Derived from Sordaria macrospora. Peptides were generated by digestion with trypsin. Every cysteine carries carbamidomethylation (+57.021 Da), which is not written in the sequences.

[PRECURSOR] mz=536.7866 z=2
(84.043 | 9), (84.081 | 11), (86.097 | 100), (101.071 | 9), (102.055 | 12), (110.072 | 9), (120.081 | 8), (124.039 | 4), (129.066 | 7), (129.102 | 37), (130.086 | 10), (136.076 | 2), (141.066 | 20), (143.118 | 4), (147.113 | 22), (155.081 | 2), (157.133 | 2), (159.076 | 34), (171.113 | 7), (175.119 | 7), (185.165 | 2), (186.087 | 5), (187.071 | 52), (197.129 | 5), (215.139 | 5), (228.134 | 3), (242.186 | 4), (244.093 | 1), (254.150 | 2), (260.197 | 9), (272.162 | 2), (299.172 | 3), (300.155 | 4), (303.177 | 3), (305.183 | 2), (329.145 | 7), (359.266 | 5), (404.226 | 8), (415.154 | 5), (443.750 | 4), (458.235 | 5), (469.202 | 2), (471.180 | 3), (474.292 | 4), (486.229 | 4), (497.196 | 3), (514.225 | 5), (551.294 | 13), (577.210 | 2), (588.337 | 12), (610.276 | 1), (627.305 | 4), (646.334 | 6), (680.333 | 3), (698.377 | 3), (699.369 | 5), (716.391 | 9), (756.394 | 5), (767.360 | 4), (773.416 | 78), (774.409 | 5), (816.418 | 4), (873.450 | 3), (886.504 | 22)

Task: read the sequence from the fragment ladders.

Precursor m/z 536.7866 at 2+ works out to 1071.559 Da neutral mass.

y series, C-terminal residue first, counted from water plus a proton (19.018):
y1 147.113: +128.095 = K
y2 260.197: +113.084 = L/I
y3 359.266: +99.069 = V
y4 474.292: +115.026 = D
y5 588.337: +114.045 = N
y6 716.391: +128.054 = Q
y7 773.416: +57.025 = G
y8 886.504: +113.088 = L/I
MH+ minus the last y ion: 186.06 = a gap (could be W, or A + D, or E + G, in either order)

Here is the b series, read from the N-terminus and starting from a proton (1.007):
b 187.071: +186.064 = a gap (could be W, or A + D, or E + G, in either order)
b 300.155: +113.084 = L/I

What the steps support is (186.064 Da)LGQNDVLK; they leave the rest open. L stands for leucine or isoleucine, which have the same mass.

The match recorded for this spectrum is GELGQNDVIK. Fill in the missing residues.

186.064: GE, 186.064 by calculation
Its calculated mass is 1071.556 Da, and the precursor gives 1071.559.

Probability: 99%
Fragment assignments: 147.113 (y1 +K) | 260.197 (y2 +I) | 359.266 (y3 +V) | 474.292 (y4 +D) | 588.337 (y5 +N) | 716.391 (y6 +Q) | 773.416 (y7 +G) | 886.504 (y8 +L) | 443.750 (y8^2) | 187.071 (b2 +GE) | 300.155 (b3 +L) | 129.102 (y1-18) | 130.086 (y1-17) | 242.186 (y2-18) | 698.377 (y6-18) | 699.369 (y6-17) | 756.394 (y7-17) | 159.076 (a2) | 272.162 (a3) | 143.118 (int LG-28) | 171.113 (int LG) | 186.087 (int GQ) | 299.172 (int LGQ) | 329.145 (int NDV) | 415.154 (int GQND) | 84.081 (immonium K-17) | 86.097 (immonium L/I) | 101.071 (immonium Q) | 102.055 (immonium E)